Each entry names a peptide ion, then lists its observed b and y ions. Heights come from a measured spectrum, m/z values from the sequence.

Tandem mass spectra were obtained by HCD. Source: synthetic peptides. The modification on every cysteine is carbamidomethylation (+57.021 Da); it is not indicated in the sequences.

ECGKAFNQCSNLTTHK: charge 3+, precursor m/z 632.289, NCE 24
147.113 24 y1
284.172 12 y2
290.081 32 b2
300.179 4 y5²⁺
357.201 5 y6²⁺
385.219 14 y3
400.717 12 y7²⁺
468.206 15 b8²⁺
480.732 24 y8²⁺
486.267 44 y4
544.761 15 y9²⁺
546.234 5 b5
548.221 11 b9²⁺
599.351 26 y5
601.783 28 y10²⁺
693.302 11 b6
705.300 10 b12²⁺
710.836 35 y12²⁺
713.394 35 y6
774.883 6 y13²⁺
800.426 82 y7
803.394 100 y14²⁺
807.345 13 b7
874.878 8 b15²⁺
883.409 10 y15²⁺
935.404 7 b8
960.457 48 y8
1088.515 7 y9

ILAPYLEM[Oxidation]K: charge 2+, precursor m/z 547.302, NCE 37
147.113 4 y1
227.175 100 b2
294.148 28 y2
298.213 7 b3
350.173 1 y5²⁺
398.699 33 y6²⁺
423.191 13 y3
434.218 2 y7²⁺
536.275 25 y4
699.338 20 y5
796.391 35 y6
867.428 17 y7
980.512 3 y8

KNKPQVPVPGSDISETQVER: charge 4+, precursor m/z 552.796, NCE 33
175.119 54 y1
186.124 2 b3²⁺
243.145 6 b2
266.148 2 y4²⁺
304.162 22 y2
316.672 7 y5²⁺
348.214 6 b6²⁺
371.240 12 b3
396.740 14 b7²⁺
403.230 38 y3
424.709 5 y7²⁺
446.274 61 b8²⁺
483.268 6 b14³⁺
494.801 4 b9²⁺
523.311 10 b10²⁺
526.282 4 b15³⁺
531.289 38 y4
538.765 2 y9²⁺
566.827 6 b11²⁺
596.352 4 b5
624.341 100 b12²⁺
632.336 77 y5
659.318 4 y12²⁺
680.883 9 b13²⁺
695.420 22 b6
724.399 4 b14²⁺
761.379 38 y6
788.920 3 b15²⁺
792.473 3 b7
848.411 74 y7
891.541 46 b8
903.473 2 b17²⁺
961.495 4 y8
1247.674 2 b12

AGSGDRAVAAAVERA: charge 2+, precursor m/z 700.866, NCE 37
129.066 2 b2
216.098 1 b3
246.156 12 y2
357.680 1 b8²⁺
375.199 2 y3
388.146 1 b5
393.199 3 b9²⁺
428.717 6 b10²⁺
464.236 3 b11²⁺
474.267 3 y4
507.296 23 y10²⁺
544.247 7 b6
545.304 6 y5
564.810 1 y11²⁺
615.284 1 b7
616.341 12 y6
636.836 2 y13²⁺
656.342 12 b14²⁺
665.347 100 y14²⁺
687.378 20 y7
714.353 4 b8
785.390 5 b9
786.447 16 y8
856.427 7 b10
857.484 14 y9
927.464 19 b11
1026.533 7 b12
1155.575 7 b13

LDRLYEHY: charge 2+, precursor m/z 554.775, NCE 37
182.081 9 y1
229.118 4 b2
319.140 37 y2
385.219 27 b3
395.708 1 b6²⁺
440.719 5 y6²⁺
448.183 4 y3
464.238 19 b7²⁺
498.233 1 y7²⁺
498.303 12 b4
611.246 2 y4
661.367 27 b5
724.330 2 y5
790.409 100 b6
880.431 1 y6
927.468 6 b7
995.458 2 y7

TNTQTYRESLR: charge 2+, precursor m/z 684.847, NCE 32
175.119 100 y1
216.098 59 b2
288.203 10 y2
317.146 17 b3
375.235 46 y3
412.225 6 y6²⁺
504.278 21 y4
526.778 11 y8²⁺
577.302 28 y9²⁺
634.323 16 y10²⁺
865.416 8 b7
994.459 29 b8
1081.491 15 b9
1194.575 38 b10

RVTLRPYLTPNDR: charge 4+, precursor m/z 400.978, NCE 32
175.119 37 y1
251.124 28 y4²⁺
256.177 2 b2
290.146 10 y2
301.648 2 y5²⁺
313.708 8 b5²⁺
357.224 7 b3
362.235 6 b6²⁺
367.557 3 b9³⁺
404.189 34 y3
443.767 100 b7²⁺
470.309 2 b4
500.309 67 b8²⁺
501.242 98 y4
550.832 17 b9²⁺
602.289 3 y5
626.410 1 b5
886.526 2 b7

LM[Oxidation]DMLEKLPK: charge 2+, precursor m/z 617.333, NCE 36
147.113 38 y1
244.166 100 y2
261.127 49 b2
357.250 9 y3
376.154 34 b3
485.345 10 y4
507.194 3 b4
560.791 4 y9²⁺
614.387 11 y5
727.471 10 y6
858.512 9 y7
973.539 23 y8
1087.553 9 b9
1120.574 4 y9

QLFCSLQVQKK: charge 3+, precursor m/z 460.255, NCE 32
147.113 33 y1
242.150 15 b2
251.671 5 y4²⁺
275.208 46 y2
315.700 8 y5²⁺
372.242 8 y6²⁺
389.218 9 b3
403.266 35 y3
415.758 43 y7²⁺
495.774 100 y8²⁺
502.335 80 y4
549.249 4 b4
569.308 67 y9²⁺
616.826 4 b10²⁺
625.850 5 y10²⁺
630.393 75 y5
743.477 33 y6
830.509 67 y7
990.540 14 y8

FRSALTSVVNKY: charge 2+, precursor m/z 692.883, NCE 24
182.081 5 y1
304.177 6 b2
310.176 57 y2
382.208 4 b7²⁺
391.209 2 b3
424.219 46 y3
431.743 17 b8²⁺
462.246 3 b4
481.277 9 b9²⁺
523.287 19 y4
538.298 3 b10²⁺
575.330 14 b5
602.346 34 b11²⁺
619.349 1 y11²⁺
622.356 3 y5
676.378 17 b6
709.388 6 y6
763.410 18 b7
810.436 4 y7
862.478 68 b8
923.520 1 y8
961.547 100 b9
1075.589 73 b10
1081.589 3 y10

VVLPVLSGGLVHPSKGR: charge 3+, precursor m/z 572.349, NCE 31
175.119 8 y1
199.144 68 b2
232.140 1 y2
312.228 8 b3
341.193 2 y6²⁺
447.267 2 y4
447.269 2 y8²⁺
475.780 5 y9²⁺
504.291 14 y10²⁺
544.320 38 y5
547.807 37 y11²⁺
604.349 73 y12²⁺
653.883 24 y13²⁺
681.379 22 y6
702.410 100 y14²⁺
758.952 25 y15²⁺
780.448 13 y7
1007.574 7 y10
1094.607 16 y11
1207.691 10 y12
1306.759 2 y13

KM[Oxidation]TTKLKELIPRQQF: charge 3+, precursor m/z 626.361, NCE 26
166.086 7 y1
276.138 4 b2
294.145 1 y2
338.182 6 y5²⁺
360.210 1 b6²⁺
394.724 1 y6²⁺
424.257 20 b7²⁺
478.233 1 b4
488.778 12 b8²⁺
545.320 22 b9²⁺
578.305 2 y4
579.835 6 y9²⁺
601.862 100 b10²⁺
606.328 3 b5
636.377 2 y10²⁺
650.389 1 b11²⁺
675.357 89 y5
719.412 5 b6
728.439 1 b12²⁺
750.948 1 y12²⁺
788.441 13 y6
792.469 2 b13²⁺
801.472 10 y13²⁺
847.507 1 b7
856.498 4 b14²⁺
874.990 18 y14²⁺
901.525 12 y7
1030.568 10 y8
1158.663 1 y9
1202.718 1 b10